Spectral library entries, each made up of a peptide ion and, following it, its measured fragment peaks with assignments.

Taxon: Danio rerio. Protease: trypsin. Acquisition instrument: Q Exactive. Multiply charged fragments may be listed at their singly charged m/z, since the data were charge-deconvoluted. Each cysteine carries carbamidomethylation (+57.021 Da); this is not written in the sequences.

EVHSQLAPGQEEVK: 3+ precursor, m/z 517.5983
1. 101.071 3 [imm Q]
2. 102.055 4 [a1]
3. 105.066 2
4. 110.072 11 [imm H]
5. 120.081 6
6. 127.087 2 [internal PG-28]
7. 129.066 2
8. 129.102 13 [y1-18]
9. 130.086 8 [y1-17]
10. 136.075 3
11. 141.102 2
12. 147.113 15 [y1]
13. 155.081 4 [internal PG]
14. 157.061 2
15. 157.133 2
16. 173.128 2
17. 176.107 2
18. 185.165 3
19. 186.087 2 [internal GQ]
20. 189.160 2
21. 201.124 3 [a2]
22. 216.098 5 [internal SQ]
23. 221.128 2
24. 225.098 2 [internal HS]
25. 241.082 2
26. 246.181 6 [y2]
27. 282.132 2 [b5-18^2]
28. 283.139 9 [internal PGQ]
29. 315.129 2 [internal GQE]
30. 316.212 3
31. 347.677 2 [b6^2]
32. 348.166 3 [b3-18]
33. 366.176 7 [b3]
34. 412.182 6 [internal PGQE]
35. 435.197 2 [b4-18]
36. 452.224 4 [internal VHSQ]
37. 453.208 6 [b4]
38. 470.236 3
39. 477.168 2
40. 504.264 2 [y4]
41. 535.259 5
42. 541.223 11 [internal PGQEE]
43. 545.245 3
44. 563.256 16 [b5-18]
45. 573.336 3
46. 581.266 25 [b5]
47. 612.296 3
48. 631.321 4
49. 640.290 6 [internal PGQEEV]
50. 649.332 5
51. 652.302 3
52. 658.307 2
53. 666.355 16 [a6]
54. 676.333 5 [b6-18]
55. 689.344 15 [y6]
56. 694.350 22 [b6]
57. 720.366 2
58. 737.393 3 [a7]
59. 747.374 2 [b7-18]
60. 765.388 5 [b7]
61. 768.380 3 [y7-18]
62. 786.397 100 [y7]
63. 804.406 3
64. 817.441 3
Certainty: almost certain, 99%

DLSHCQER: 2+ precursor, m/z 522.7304
1. 101.071 2 [imm Q]
2. 102.055 2 [imm E]
3. 110.071 26 [imm H]
4. 120.081 4
5. 129.102 9
6. 130.086 6
7. 141.102 2
8. 147.113 10
9. 156.101 2
10. 158.092 2 [y1-17]
11. 166.085 2
12. 167.055 5
13. 168.055 2
14. 169.051 3
15. 173.128 6
16. 175.119 16 [y1]
17. 179.092 2
18. 183.076 2
19. 183.112 4
20. 197.103 3 [internal SH-28]
21. 200.102 2
22. 201.123 66 [a2]
23. 208.071 4
24. 223.063 2
25. 225.098 13 [internal SH]
26. 229.118 15 [b2]
27. 234.123 5
28. 258.145 2
29. 276.155 2
30. 299.062 5
31. 300.061 7
32. 301.057 18
33. 304.161 3 [y2]
34. 316.149 4 [b3]
35. 346.970 4
36. 361.023 3
37. 391.155 2
38. 392.213 3
39. 418.033 2
40. 422.709 2
41. 425.210 2
42. 432.219 10 [y3]
43. 435.196 3 [b4-18]
44. 453.210 3 [b4]
45. 456.207 2 [y7-18^2]
46. 458.273 4
47. 461.201 2
48. 529.271 3
49. 575.227 3 [y4-17]
50. 592.250 47 [y4]
51. 630.318 8
52. 729.300 22
53. 729.309 55 [y5]
54. 798.328 14 [y6-18]
55. 799.315 2 [y6-17]
56. 816.339 100 [y6]
57. 844.417 8
58. 845.431 3
59. 929.427 15 [y7]
60. 931.447 28
61. 939.403 5
62. 1009.409 2
63. 1027.422 15
64. 1044.444 67 [precursor]
Certainty: almost certain, 99%

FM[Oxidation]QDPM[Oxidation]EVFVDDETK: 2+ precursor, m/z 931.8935
1. 101.071 12 [imm Q]
2. 102.056 3 [imm E]
3. 110.072 2
4. 120.081 36 [imm F]
5. 129.102 11 [y1-18]
6. 130.086 5 [y1-17]
7. 136.076 5
8. 147.113 13 [y1]
9. 181.097 4
10. 185.091 2
11. 203.118 10
12. 214.086 100
13. 231.113 12 [b2-64]
14. 244.092 5 [internal QD]
15. 245.095 6 [internal PM[Oxidation]]
16. 248.160 15 [y2]
17. 276.101 6 [internal M[Oxidation]Q]
18. 278.084 6
19. 295.111 46 [b2]
20. 312.137 2
21. 327.132 3
22. 359.171 7 [b3-64]
23. 374.138 13 [internal PM[Oxidation]E]
24. 377.202 3 [y3]
25. 391.126 9 [internal M[Oxidation]QD]
26. 423.169 9 [b3]
27. 457.166 3
28. 473.204 9 [internal PM[Oxidation]EV]
29. 474.200 12 [b4-64]
30. 485.310 2
31. 492.229 14 [y4]
32. 538.195 21 [b4]
33. 588.227 3
34. 607.254 27 [y5]
35. 620.272 3 [internal PM[Oxidation]EVF]
36. 631.299 2
37. 632.288 2
38. 654.301 3
39. 699.262 2
40. 706.323 16 [y6]
41. 776.350 4
42. 834.350 4
43. 835.379 2 [y7-18]
44. 847.334 2
45. 850.393 3
46. 853.391 44 [y7]
47. 855.378 4
48. 859.374 2
49. 899.897 3 [precursor-64^2]
50. 946.390 4 [b8-64]
51. 952.454 13 [y8]
52. 1010.383 2 [b8]
53. 1063.472 3
54. 1065.440 2
55. 1081.494 11 [y9]
56. 1234.529 2
57. 1261.591 40 [y11-64]
58. 1325.591 63 [y11]
59. 1377.604 2
60. 1440.601 4 [y12]
61. 1487.643 2
62. 1504.679 2 [y13-64]
63. 1551.637 2 [y13-17]
64. 1552.620 4
Certainty: almost certain, 99%

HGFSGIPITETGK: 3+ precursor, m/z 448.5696
1. 110.071 35 [imm H]
2. 120.081 23 [imm F]
3. 129.102 22 [y1-18]
4. 130.065 3
5. 130.086 11 [y1-17]
6. 133.076 5
7. 136.075 7
8. 147.113 16 [y1]
9. 165.048 41
10. 165.064 6
11. 167.093 4 [a2]
12. 169.096 3
13. 175.119 6
14. 178.134 5
15. 183.149 62 [internal IP-28]
16. 186.123 4 [y2-18]
17. 187.107 5 [y2-17]
18. 187.143 4 [internal IT-28]
19. 195.088 30 [b2]
20. 197.128 3 [internal IT-18]
21. 199.180 4
22. 204.133 13 [y2]
23. 211.144 20 [internal IP]
24. 215.139 5 [internal IT]
25. 231.097 8 [internal TE]
26. 233.165 8
27. 235.108 4 [internal FS]
28. 260.197 3
29. 261.159 4
30. 267.029 19
31. 284.056 60
32. 286.053 10
33. 292.128 4 [internal GFS]
34. 305.182 37 [y3]
35. 312.052 5
36. 324.146 10 [b3-18]
37. 332.145 5 [internal TET]
38. 339.141 3
39. 342.155 7 [b3]
40. 360.027 4
41. 361.027 6
42. 362.024 13
43. 364.200 5 [y7-18^2]
44. 391.080 3
45. 411.178 5 [b4-18]
46. 416.213 5 [y4-18]
47. 434.224 9 [y4]
48. 440.204 4
49. 441.234 4 [internal PITE]
50. 458.213 10 [a5]
51. 468.198 29 [b5-18]
52. 486.209 69 [b5]
53. 517.260 4 [y5-18]
54. 524.266 3
55. 535.272 71 [y5]
56. 542.281 4 [internal PITET]
57. 571.295 27 [a6]
58. 581.282 8 [b6-18]
59. 599.292 46 [b6]
60. 634.341 9
61. 648.354 36 [y6]
62. 669.398 3
63. 745.409 100 [y7]
64. 781.400 3
Certainty: almost certain, 99%

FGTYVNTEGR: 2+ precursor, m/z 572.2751
1. 101.071 3
2. 102.055 5 [imm E]
3. 103.055 3
4. 110.072 5
5. 112.087 2 [imm R-17]
6. 113.071 3
7. 120.081 90 [imm F]
8. 129.102 8
9. 130.087 3
10. 131.081 2 [internal GT-28]
11. 132.081 2
12. 136.076 37 [imm Y]
13. 147.113 7
14. 158.092 5 [y1-17]
15. 159.076 10 [internal GT]
16. 171.112 2
17. 171.148 3
18. 173.128 3
19. 175.119 7 [y1]
20. 177.102 15 [a2]
21. 185.165 3
22. 205.097 38 [b2]
23. 215.116 2 [y2-17]
24. 215.139 4
25. 216.098 3 [internal NT]
26. 219.112 8
27. 232.140 21 [y2]
28. 235.144 9
29. 237.123 34 [internal TY-28]
30. 241.081 2
31. 247.107 9 [internal TY-18]
32. 260.138 11
33. 262.119 4
34. 265.118 10 [internal TY]
35. 276.133 7
36. 288.133 15 [b3-18]
37. 304.129 10 [internal GTY-18]
38. 306.145 25 [b3]
39. 322.139 4 [internal GTY]
40. 346.174 4
41. 360.192 2
42. 361.184 7 [y3]
43. 375.203 2
44. 403.196 2
45. 423.201 15
46. 441.209 3
47. 444.221 2 [y4-18]
48. 445.201 2 [y4-17]
49. 451.196 5 [b4-18]
50. 462.230 18 [y4]
51. 558.262 3 [y5-18]
52. 559.247 12 [y5-17]
53. 576.273 94 [y5]
54. 658.316 5 [y6-17]
55. 675.340 100 [y6]
56. 685.326 2
57. 686.313 4
58. 838.404 61 [y7]
59. 921.443 7 [y8-18]
60. 939.452 23 [y8]
61. 978.466 12 [y9-18]
62. 979.454 3 [y9-17]
63. 996.472 37 [y9]
64. 1125.534 4
Certainty: almost certain, 99%

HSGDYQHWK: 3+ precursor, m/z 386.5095
1. 101.071 9 [imm Q]
2. 102.055 5
3. 110.072 100 [imm H]
4. 117.066 4 [internal SG-28]
5. 120.081 2
6. 128.071 3
7. 129.102 19 [y1-18]
8. 130.065 5
9. 130.086 16 [y1-17]
10. 131.081 2
11. 136.076 56 [imm Y]
12. 138.066 2
13. 143.093 12
14. 145.060 3 [internal SG]
15. 147.113 17 [y1]
16. 149.045 2
17. 157.133 6
18. 159.091 11 [imm W]
19. 170.060 4
20. 172.169 6
21. 175.119 5
22. 185.165 4
23. 197.128 9
24. 199.180 2
25. 212.103 2
26. 215.139 5
27. 216.123 22
28. 221.103 3
29. 225.099 11 [b2]
30. 225.120 2
31. 244.164 2
32. 248.113 3
33. 249.098 10
34. 260.086 3 [internal SGD]
35. 272.186 3
36. 288.170 5
37. 296.150 5 [internal HW-28]
38. 298.154 3
39. 299.063 2
40. 302.196 3
41. 316.165 3 [y2-17]
42. 324.144 13 [internal HW]
43. 333.191 13 [y2]
44. 355.209 3
45. 363.677 4
46. 379.137 10 [b4-18]
47. 380.503 4 [precursor-18^3]
48. 381.190 4 [y5^2]
49. 395.153 3
50. 397.147 33 [b4]
51. 435.181 2
52. 470.255 12 [y3]
53. 502.719 2
54. 531.288 4
55. 532.209 3
56. 560.208 6 [b5]
57. 560.300 5
58. 577.234 8
59. 581.285 5 [y4-17]
60. 586.271 3
61. 688.269 6 [b6]
62. 1020.451 7 [y8]
63. 1122.477 4
64. 1157.512 11 [precursor]
Certainty: almost certain, 99%